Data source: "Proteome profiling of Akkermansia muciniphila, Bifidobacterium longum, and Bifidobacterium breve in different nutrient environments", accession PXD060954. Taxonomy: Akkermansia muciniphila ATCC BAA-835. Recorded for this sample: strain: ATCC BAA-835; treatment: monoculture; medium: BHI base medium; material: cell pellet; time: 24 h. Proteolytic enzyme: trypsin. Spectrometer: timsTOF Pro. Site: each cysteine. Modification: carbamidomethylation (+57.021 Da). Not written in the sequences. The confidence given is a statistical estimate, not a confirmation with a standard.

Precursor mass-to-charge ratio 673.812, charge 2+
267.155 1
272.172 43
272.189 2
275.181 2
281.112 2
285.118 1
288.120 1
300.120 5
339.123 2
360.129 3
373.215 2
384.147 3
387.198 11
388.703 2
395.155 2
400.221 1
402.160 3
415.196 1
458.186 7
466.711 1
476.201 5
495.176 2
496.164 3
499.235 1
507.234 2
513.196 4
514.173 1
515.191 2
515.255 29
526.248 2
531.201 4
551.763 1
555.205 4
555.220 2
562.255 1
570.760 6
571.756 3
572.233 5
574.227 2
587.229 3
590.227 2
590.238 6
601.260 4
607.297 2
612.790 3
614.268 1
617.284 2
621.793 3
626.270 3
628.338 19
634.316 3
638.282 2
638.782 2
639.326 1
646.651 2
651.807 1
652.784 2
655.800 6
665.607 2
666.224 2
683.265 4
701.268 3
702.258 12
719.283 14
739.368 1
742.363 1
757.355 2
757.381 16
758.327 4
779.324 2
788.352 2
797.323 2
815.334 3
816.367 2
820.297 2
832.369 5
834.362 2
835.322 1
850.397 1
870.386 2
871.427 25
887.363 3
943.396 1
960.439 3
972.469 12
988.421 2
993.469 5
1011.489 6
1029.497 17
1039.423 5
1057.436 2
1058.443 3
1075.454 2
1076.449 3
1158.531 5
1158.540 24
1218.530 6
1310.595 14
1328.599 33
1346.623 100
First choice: STEGTNEIQDPR
Conf.: 0.99
Modified residues: none
Calculated monoisotopic mass: 1345.6110 Da
Explained intensity: 66%
Backbone bonds with an ion: 9 of 11
Protein: Uncharacterized oxidoreductase YghA (Amuc_0777, B2UQ76)
Protein positions: 2-13
Species: Akkermansia muciniphila
Precursor neutral mass: 1345.609 Da
Stretches of unproven order: S1-T2, P11-R12
Annotation: 1346.623 is precursor, 272.172 is y2, 515.255 is y4, 871.427 is y7, 1158.540 is y10, 628.338 is y5, 1029.497 is y9, 757.381 is y6, 719.283 is b7, 972.469 is y8, 702.258 is b7-NH3, 387.198 is y3, 458.186 is b5-H2O, 570.760 is y10-H2O(2+), 590.238 is b6, 1011.489 is y9-H2O, 832.369 is b8, 476.201 is b5, 572.233 is b6-H2O, 300.120 is b3-H2O, 960.439 is b9, 701.268 is b7-H2O, 815.334 is b8-NH3, 402.160 is int(EGTN), 1058.443 is b10-H2O isotope, 1076.449 is b10 isotope, 1057.436 is b10-H2O, 1075.454 is b10, 943.396 is b9-NH3, 739.368 is y6-H2O, 288.120 is int(TEG)